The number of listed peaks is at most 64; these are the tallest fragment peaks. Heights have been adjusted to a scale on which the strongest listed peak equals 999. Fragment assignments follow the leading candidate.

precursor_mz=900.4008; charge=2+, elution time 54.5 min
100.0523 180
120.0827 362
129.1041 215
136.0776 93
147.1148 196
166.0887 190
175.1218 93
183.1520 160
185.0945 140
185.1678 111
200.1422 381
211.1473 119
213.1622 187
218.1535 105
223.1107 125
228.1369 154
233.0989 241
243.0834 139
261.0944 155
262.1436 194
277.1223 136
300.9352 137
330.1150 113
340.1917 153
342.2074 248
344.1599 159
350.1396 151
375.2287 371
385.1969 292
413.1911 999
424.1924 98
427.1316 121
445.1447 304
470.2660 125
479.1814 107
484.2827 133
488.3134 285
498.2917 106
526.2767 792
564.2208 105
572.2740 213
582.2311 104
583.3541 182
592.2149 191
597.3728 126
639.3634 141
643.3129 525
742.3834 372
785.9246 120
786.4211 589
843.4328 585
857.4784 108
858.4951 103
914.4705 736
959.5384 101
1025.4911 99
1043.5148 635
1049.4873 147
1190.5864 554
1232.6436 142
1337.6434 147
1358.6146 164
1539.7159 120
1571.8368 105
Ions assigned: 120.0827 is immonium F | 129.1041 is y1-H2O | 147.1148 is y1 | 200.1422 is y2-H2O | 218.1535 is y2 | 233.0989 is a2 | 243.0834 is b2-H2O | 261.0944 is b2 | 330.1150 is b3-H2O | 350.1396 is int. SDF | 424.1924 is int. FFE | 445.1447 is b4-H2O | 572.2740 is y6 | 592.2149 is b5-H2O | 643.3129 is y7 | 742.3834 is y8 | 843.4328 is y9 | 914.4705 is y10 | 1043.5148 is y11 | 1190.5864 is y12 | 1539.7159 is y15
ID: EMSDFFEATVAN(-17.03)GAEAK
P(correct): 0.70
Alternatives: other, probability 0.30
Neutral mass: 1798.787 Da

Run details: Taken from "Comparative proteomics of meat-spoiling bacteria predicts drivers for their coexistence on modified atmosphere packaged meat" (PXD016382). Recorded for this sample: material: bacterial cells; medium: meat simulation medium; time: exponential growth phase. Peptides were produced with trypsin as the protease. Peptides were fragmented with HCD and the spectra were recorded on Q Exactive HF-X.